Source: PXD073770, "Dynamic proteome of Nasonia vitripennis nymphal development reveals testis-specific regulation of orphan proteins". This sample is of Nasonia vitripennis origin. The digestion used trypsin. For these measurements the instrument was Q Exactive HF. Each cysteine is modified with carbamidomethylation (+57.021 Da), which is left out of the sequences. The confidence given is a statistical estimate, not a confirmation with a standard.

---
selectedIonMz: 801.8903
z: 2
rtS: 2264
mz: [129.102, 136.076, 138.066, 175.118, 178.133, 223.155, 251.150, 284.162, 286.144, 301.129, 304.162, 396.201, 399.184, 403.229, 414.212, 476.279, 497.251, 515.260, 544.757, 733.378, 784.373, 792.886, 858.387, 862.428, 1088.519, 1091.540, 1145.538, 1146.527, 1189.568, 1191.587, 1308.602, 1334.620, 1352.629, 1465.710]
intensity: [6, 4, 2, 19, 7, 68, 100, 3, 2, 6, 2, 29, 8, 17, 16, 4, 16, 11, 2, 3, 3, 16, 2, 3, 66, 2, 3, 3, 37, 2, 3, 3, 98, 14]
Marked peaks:
- 251.15: b2
- 1352.63: y11
- 223.16: a2
- 1088.52: y9
- 1189.57: y10
- 396.20: b3-H2O
- 175.12: y1
- 497.25: b4-H2O
- 792.89: p-H2O 2+
- 414.21: b3
- 1465.71: y12
- 515.26: b4
- 136.08: immonium Y
- 476.28: y4
- 1334.62: y11-H2O
- 862.43: y7
- 733.38: y6
- 544.76: y9 2+
Top hit: HLYTPEEQELTSR
Estimated probability: 0.99
Mods: none; Precursor mass error: -1.6 ppm; Cleavages seen: 8 of 12; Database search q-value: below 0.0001; Measured neutral mass: 1601.766 Da; Order not fixed by the main ion series: P5-E6, Q8-E9, L10-S12